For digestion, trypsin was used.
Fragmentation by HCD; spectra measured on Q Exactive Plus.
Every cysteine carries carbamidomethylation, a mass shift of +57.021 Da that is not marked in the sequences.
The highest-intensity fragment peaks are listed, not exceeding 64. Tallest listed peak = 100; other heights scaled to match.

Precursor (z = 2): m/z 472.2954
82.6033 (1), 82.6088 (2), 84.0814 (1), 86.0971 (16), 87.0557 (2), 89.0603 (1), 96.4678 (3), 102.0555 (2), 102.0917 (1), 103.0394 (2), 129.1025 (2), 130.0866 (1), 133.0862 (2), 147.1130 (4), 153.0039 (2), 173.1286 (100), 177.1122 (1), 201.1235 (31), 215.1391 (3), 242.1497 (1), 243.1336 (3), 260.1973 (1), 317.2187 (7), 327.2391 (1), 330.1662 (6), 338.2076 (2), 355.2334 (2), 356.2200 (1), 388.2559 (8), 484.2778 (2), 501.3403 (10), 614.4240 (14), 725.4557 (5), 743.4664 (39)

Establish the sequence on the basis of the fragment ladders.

The precursor at m/z 472.2954, charge 2+, has a neutral mass of 942.576 Da.

y ladder, starting at 19.018 for water plus a proton, read from the C-terminus:
y1 147.1130: +128.0952 = K
y2 260.1973: +113.0843 = L/I
y3 317.2187: +57.0214 = G
y4 388.2559: +71.0372 = A
y5 501.3403: +113.0844 = L/I
y6 614.4240: +113.0837 = L/I
y7 743.4664: +129.0424 = E
Subtracting the last y ion from MH+: 200.12 = tentatively L/I + S, or T + V, order unknown

b fragments, read from the N-terminus, starting with one proton (1.007):
b2 201.1235: +200.1162 = tentatively L/I + S, or T + V, order unknown
b3 330.1662: +129.0427 = E

Combined: [200.1162]ELLAGLK. These steps give only the mass of each gap. Each L may be isoleucine.

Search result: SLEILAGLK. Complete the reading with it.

The gap of 200.1162 is SL, calculated 200.116.
Total: 942.575 Da calculated, 942.576 Da from the precursor.

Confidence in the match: almost certain, 99%
Peaks accounted for: 147.1130 [y1], 260.1973 [y2], 317.2187 [y3], 388.2559 [y4], 501.3403 [y5], 614.4240 [y6], 743.4664 [y7], 201.1235 [b2], 330.1662 [b3], 129.1025 [y1-H2O], 130.0866 [y1-NH3], 725.4557 [y7-H2O], 173.1286 [a2], 215.1391 [int. LE-CO], 242.1497 [int. LAG], 243.1336 [int. LE], 338.2076 [int. LEI-H2O], 355.2334 [int. ILAG], 356.2200 [int. LEI], 84.0814 [Imm-K-NH3], 86.0971 [Imm-L/I], 102.0555 [Imm-E]